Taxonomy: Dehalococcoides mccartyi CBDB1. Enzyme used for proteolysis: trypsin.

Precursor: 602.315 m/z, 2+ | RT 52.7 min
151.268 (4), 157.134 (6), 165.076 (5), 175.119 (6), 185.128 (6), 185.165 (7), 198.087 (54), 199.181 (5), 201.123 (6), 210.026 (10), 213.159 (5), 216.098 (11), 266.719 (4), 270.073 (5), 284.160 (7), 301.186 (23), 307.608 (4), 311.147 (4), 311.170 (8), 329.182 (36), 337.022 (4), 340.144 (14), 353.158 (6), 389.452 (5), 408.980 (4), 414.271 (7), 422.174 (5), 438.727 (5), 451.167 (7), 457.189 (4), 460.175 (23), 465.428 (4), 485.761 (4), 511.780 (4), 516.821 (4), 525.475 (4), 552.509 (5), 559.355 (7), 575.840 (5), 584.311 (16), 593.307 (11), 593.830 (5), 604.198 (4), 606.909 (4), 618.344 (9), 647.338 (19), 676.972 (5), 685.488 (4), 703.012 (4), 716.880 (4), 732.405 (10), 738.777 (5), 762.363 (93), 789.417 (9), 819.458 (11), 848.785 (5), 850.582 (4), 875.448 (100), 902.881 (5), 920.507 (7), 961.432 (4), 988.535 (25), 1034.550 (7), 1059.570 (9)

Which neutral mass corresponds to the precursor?
From (m/z − 1.00728) × 2 we get 1202.615 Da.

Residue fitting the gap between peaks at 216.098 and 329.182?
The separation is 113.084, consistent with leucine or isoleucine (L/I) at residue mass 113.084.

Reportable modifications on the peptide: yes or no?
None to report.

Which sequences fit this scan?
GSALIDTELER, 99%

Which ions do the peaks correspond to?
int AL-CO = 157.13, y1+ = 175.12, int AL = 185.13, b3-H2O+ = 198.09, b3+ = 216.10, a4+ = 301.19, b4-H2O+ = 311.17, b4+ = 329.18, y8-H2O++ = 485.76, precursor-H2O++ = 593.31, y5+ = 647.34, y6+ = 762.36, y7+ = 875.45, y8+ = 988.54, y9+ = 1059.57

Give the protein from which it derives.
PHP domain protein (cbdbA669, A0A916KM72), residues 110 to 120.